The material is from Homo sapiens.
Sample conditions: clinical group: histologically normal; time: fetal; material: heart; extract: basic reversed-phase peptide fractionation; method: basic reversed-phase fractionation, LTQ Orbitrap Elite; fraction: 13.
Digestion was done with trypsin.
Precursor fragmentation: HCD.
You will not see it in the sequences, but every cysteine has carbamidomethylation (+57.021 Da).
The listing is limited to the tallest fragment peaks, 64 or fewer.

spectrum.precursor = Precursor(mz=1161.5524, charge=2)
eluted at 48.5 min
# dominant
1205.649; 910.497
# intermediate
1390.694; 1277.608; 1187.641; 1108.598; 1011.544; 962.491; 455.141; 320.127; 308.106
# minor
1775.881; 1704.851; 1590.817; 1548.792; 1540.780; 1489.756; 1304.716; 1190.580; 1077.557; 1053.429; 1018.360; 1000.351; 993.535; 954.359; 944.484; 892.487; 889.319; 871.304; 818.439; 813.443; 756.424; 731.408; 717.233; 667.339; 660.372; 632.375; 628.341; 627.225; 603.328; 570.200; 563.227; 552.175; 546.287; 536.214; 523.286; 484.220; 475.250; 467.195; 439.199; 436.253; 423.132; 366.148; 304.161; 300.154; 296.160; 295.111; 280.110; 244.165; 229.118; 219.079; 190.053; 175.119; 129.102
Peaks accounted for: 244.165 = y2 | 475.250 = y5 | 546.287 = y6 | 756.424 = y8 | 813.443 = y9 | 910.497 = y10 | 1011.544 = y11 | 1108.598 = y12 | 1205.649 = y13 | 603.328 = y13++ | 1304.716 = y14 | 1548.792 = y16 | 320.127 = b3 | 467.195 = b4 | 627.225 = b5 | 889.319 = b7 | 1018.360 = b8 | 129.102 = y1-H2O | 892.487 = y10-H2O | 993.535 = y11-H2O | 1187.641 = y13-H2O | 563.227 = b5-CH4SO | 871.304 = b7-H2O | 954.359 = b8-CH4SO | 1000.351 = b8-H2O | 1053.429 = b9-CH4SO | 439.199 = a4 | 219.079 = AM[Oxidation] internal | 229.118 = EV internal | 280.110 = FC-CO internal | 295.111 = M[Oxidation]F internal | 296.160 = PPT internal | 308.106 = FC internal | 366.148 = AM[Oxidation]F internal | 423.132 = CFD internal | 436.253 = PGPIA internal | 455.141 = M[Oxidation]FC internal | 523.286 = PGPIAS internal | 552.175 = CFDE internal | 570.200 = FCFD internal
Peptide matches:
* TAM[Oxidation]FCFDEVPPTPGPIASGSPK, 0.90
Elemental formula: C103H156N24O33S2; Mass error: +8.4 ppm; Matched intensity: 77%; From protein: Synaptopodin 2-like protein (SYNPO2L, Q9H987); Species: Homo sapiens; Neutral mass: 2321.090 Da; Residues whose order the peaks leave open: T1-M3, P15-I16, S18-S20, P21-K22